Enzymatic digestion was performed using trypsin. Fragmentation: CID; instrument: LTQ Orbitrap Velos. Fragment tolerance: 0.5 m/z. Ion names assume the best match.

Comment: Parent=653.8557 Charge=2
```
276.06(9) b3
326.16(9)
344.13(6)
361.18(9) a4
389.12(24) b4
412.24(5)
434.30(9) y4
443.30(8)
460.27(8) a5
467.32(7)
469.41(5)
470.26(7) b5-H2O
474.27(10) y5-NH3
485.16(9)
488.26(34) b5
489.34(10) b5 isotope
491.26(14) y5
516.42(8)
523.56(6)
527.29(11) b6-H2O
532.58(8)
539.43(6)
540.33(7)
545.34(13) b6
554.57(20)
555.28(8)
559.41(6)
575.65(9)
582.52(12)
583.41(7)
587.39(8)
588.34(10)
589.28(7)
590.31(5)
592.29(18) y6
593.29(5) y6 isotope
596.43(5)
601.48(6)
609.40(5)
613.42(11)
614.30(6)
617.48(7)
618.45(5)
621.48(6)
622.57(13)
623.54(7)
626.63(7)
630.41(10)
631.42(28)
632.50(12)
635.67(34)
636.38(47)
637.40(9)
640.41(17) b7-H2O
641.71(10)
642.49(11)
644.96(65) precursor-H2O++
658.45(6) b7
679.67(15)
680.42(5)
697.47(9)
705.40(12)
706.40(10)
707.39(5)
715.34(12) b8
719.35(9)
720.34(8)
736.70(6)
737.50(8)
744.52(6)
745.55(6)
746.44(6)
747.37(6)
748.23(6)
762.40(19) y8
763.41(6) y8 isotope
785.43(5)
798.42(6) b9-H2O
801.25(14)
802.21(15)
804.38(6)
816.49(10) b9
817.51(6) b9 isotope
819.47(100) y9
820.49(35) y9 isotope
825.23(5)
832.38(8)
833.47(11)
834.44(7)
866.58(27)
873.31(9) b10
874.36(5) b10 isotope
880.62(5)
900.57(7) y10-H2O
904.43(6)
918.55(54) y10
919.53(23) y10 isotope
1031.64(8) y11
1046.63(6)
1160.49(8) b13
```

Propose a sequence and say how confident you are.
SGMIVGLGTGSTVK (99%)

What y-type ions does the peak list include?
y4, y5, y6, y8, y9, y10 and y11.